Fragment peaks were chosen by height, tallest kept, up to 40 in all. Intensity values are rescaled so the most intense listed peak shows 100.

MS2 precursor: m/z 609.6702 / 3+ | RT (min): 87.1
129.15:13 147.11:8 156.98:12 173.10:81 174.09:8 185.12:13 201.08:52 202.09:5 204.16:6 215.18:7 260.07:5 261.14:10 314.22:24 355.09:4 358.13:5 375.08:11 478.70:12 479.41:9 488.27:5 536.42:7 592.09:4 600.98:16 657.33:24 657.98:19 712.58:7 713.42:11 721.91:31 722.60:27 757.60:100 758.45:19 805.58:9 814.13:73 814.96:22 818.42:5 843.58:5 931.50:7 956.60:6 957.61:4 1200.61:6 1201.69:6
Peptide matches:
  SLLAEIEDLRAQINGGK [0.99]
Mods: none
Monoisotopic mass: 1825.9898 Da
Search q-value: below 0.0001
Protein match: A-kinase anchor protein 9 (Akap9, Q70FJ1)
Protein positions: 2982-2998
Species: Mus musculus
Measured neutral mass: 1825.989 Da
Stretches of unproven order: S1-L2, R10-Q12
Fragment ions: 129.15 is y1-H2O; 147.11 is y1; 173.10 is a2; 201.08 is b2; 204.16 is y2; 261.14 is y3; 314.22 is b3; 375.08 is y4; 478.70 is y9^2+; 488.27 is y5; 536.42 is y10^2+; 600.98 is y11^2+; 657.33 is y12^2+; 721.91 is y13^2+; 757.60 is y14^2+; 814.13 is y15^2+; 843.58 is y8; 956.60 is y9; 957.61 is y9 M+1; 1200.61 is y11

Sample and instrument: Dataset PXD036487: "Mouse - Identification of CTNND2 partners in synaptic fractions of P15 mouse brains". Origin (species): Mus musculus. Sample conditions: strain: Swiss; material: brain synaptic membrane fraction; time: postnatal day 15. The proteins were cleaved with trypsin. Fragmentation by HCD; spectra measured on Orbitrap Fusion. Low-resolution MS/MS; allow 0.5 m/z on fragment masses.